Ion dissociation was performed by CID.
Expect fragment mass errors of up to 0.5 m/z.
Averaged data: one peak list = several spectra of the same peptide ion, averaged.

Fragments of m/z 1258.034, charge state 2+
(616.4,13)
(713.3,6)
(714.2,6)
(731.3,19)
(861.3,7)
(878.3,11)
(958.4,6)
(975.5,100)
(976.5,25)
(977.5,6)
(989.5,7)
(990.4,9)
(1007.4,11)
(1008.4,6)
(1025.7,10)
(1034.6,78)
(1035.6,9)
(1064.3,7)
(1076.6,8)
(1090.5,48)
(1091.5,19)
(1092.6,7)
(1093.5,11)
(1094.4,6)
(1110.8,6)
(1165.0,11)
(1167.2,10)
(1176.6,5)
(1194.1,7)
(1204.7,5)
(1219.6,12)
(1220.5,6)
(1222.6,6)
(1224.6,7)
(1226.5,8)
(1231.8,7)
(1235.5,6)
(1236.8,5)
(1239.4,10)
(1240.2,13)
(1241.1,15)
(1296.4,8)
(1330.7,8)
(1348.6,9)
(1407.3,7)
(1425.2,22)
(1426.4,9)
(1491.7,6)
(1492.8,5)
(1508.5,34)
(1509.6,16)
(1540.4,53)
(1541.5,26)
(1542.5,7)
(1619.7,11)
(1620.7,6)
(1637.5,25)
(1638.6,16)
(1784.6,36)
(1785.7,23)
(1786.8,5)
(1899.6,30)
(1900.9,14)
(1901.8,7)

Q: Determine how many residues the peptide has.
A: Peptide length = 21 residues.

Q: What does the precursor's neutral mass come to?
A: It is 2514.053 Da, since (m/z − 1.00728) × 2 gives that value.

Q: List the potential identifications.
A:
1. ADFNPADFEC[Carbamidomethyl]EEDPFDNLELK 0.99

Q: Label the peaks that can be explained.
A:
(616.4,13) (y5)
(713.3,6) (?)
(714.2,6) (?)
(731.3,19) (y6 or b7)
(861.3,7) (?)
(878.3,11) (b8 or y7)
(958.4,6) (y8-NH3)
(975.5,100) (y8)
(976.5,25) (y8 isotope)
(977.5,6) (?)
(989.5,7) (b9-H2O)
(990.4,9) (b9-NH3)
(1007.4,11) (b9)
(1008.4,6) (b9 isotope)
(1025.7,10) (?)
(1034.6,78) (y17++)
(1035.6,9) (?)
(1064.3,7) (?)
(1076.6,8) (?)
(1090.5,48) (y9)
(1091.5,19) (y9 isotope)
(1092.6,7) (?)
(1093.5,11) (?)
(1094.4,6) (?)
(1110.8,6) (?)
(1165.0,11) (y19++)
(1167.2,10) (b10)
(1176.6,5) (?)
(1194.1,7) (?)
(1204.7,5) (?)
(1219.6,12) (y10)
(1220.5,6) (y10 isotope)
(1222.6,6) (y20++)
(1224.6,7) (?)
(1226.5,8) (?)
(1231.8,7) (?)
(1235.5,6) (?)
(1236.8,5) (?)
(1239.4,10) (?)
(1240.2,13) (?)
(1241.1,15) (?)
(1296.4,8) (b11)
(1330.7,8) (y11-H2O)
(1348.6,9) (y11)
(1407.3,7) (b12-H2O)
(1425.2,22) (b12)
(1426.4,9) (?)
(1491.7,6) (?)
(1492.8,5) (?)
(1508.5,34) (y12)
(1509.6,16) (y12 isotope)
(1540.4,53) (b13)
(1541.5,26) (b13 isotope)
(1542.5,7) (?)
(1619.7,11) (y13-H2O or b14-H2O)
(1620.7,6) (?)
(1637.5,25) (b14 or y13)
(1638.6,16) (?)
(1784.6,36) (y14 or b15)
(1785.7,23) (?)
(1786.8,5) (?)
(1899.6,30) (y15 or b16)
(1900.9,14) (?)
(1901.8,7) (?)

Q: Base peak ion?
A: m/z 975.5, ion y8, the last 8 residues (PFDNLELK), charge 1+.

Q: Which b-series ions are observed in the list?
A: b9, b10, b11, b12 and b13.